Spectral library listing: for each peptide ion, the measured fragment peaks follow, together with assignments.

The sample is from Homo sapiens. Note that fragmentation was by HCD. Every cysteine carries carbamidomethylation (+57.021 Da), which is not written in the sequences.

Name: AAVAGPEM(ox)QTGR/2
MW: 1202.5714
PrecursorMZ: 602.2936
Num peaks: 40
115.087 5 a2
143.081 24 b2
171.113 6 internal-AV
175.119 9 y1
197.128 38
200.104 7
232.140 7 y2
242.150 87 b3
271.139 27
272.171 19
284.009 8
285.191 6 a4
306.989 5
313.186 9 b4
333.191 5 y3
342.212 8
417.691 48 y7(2+)
435.233 7
446.204 62 y8(2+)
461.246 15 y4
477.321 5
481.722 41 y9(2+)
496.994 6
504.253 17
505.264 5
507.975 9
509.991 21
531.758 15
554.267 8
585.285 5
608.282 15 y5
737.322 8 y6
770.379 37 y7-64
827.397 70 y8-64
834.376 52 y7
891.397 100 y8
898.442 33 y9-64
913.998 5
962.433 62 y9
1061.714 5
Estimated confidence: 0.99

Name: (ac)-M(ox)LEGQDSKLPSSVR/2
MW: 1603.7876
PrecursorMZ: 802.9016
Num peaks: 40
129.102 7
175.119 23 y1
190.053 70 b1
211.144 4 internal-LP
215.140 5 internal-LE-28
239.139 9 b2-64
243.134 18 internal-LE
300.155 11 internal-LEG
303.137 21 b2
368.182 10 b3-64
388.147 4 internal-GQDS
432.180 10 b3
448.252 5 y4
528.277 5 y5-17
543.241 6
545.304 100 y5
587.315 18 y11(2+)
629.325 4
642.831 6 y12-18(2+)
651.836 12 y12(2+)
658.388 34 y6
708.378 15 y13(2+)
738.426 11
758.369 5
759.455 32
761.897 7
770.902 38 prec-64(2+)
785.436 23
786.486 13 y7
873.516 41 y8
978.489 4
988.543 34 y9
996.499 10 b9-64
1060.500 5 b9
1116.600 12 y10
1156.597 7 y11-17
1173.623 51 y11
1284.657 6 y12-18
1302.665 25 y12
1415.750 16 y13
Estimated confidence: 0.99